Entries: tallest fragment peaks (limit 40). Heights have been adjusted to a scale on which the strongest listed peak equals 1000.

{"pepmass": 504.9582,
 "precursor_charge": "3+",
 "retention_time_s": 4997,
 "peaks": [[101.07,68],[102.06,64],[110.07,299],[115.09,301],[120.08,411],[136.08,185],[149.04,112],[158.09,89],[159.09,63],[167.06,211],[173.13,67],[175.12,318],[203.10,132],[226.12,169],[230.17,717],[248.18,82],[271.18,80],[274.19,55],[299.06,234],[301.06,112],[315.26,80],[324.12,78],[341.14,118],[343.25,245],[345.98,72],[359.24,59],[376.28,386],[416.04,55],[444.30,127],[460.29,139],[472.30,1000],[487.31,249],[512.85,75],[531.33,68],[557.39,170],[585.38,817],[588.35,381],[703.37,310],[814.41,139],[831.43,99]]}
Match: [+229.1629]-LELPQDGATALR
Chance of being right: 99%
Elemental formula: C63[13C]4H114N17[15N]O21
Precursor mass error: +1.1 ppm
Matched intensity: 62%
Bond coverage: 10 of 11
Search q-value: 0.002
Observed mass: 1511.853 Da
Order not shown by the fragments: A10-L11
Fragment annotation:
472.30	b2
585.38	b3
230.17	intact tag
588.35	y6
175.12	y1
703.37	y7
343.25	b1
557.39	a3
226.12	int PQ
460.29	y4
814.41	y8-NH3
444.30	a2
341.14	int PQD
831.43	y8
158.09	y1-NH3
271.18	y2-NH3
315.26	a1
531.33	y5
101.07	Imm-Q
102.06	Imm-E
359.24	y3

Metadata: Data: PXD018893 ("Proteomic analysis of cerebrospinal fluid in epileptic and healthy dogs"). organism=Canis lupus familiaris. Sample conditions: material: cerebrospinal fluid. For digestion, trypsin was used. Spectra from Q Exactive Plus.